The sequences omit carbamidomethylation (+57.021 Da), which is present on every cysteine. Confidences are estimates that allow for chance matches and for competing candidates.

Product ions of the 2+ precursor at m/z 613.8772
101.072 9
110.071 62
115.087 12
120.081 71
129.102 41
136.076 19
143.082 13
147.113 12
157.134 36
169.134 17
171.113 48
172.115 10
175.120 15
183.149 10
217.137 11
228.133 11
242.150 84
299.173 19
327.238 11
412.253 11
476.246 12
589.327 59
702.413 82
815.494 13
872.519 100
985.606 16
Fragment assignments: b2 = 171.11; b2 iso1 = 172.12; y1 = 175.12; b3 = 242.15; internal-GALG = 299.17; b5 = 412.25; y4 = 476.25; y5 = 589.33; y6 = 702.41; y7 = 815.49; y8 = 872.52; y9 = 985.61
Best match: LGALGLLLETAR
Chance of being right: 99%
Could also be: none close
Molecular formula: C55H99N15O16
Theoretical neutral mass: 1225.7394 Da
Explained intensity: 58%
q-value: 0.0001
Order not shown by the fragments: L1-G2, E9-A11

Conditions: Protease for the digest: trypsin. The mass spectrometer used for acquisition was Q Exactive.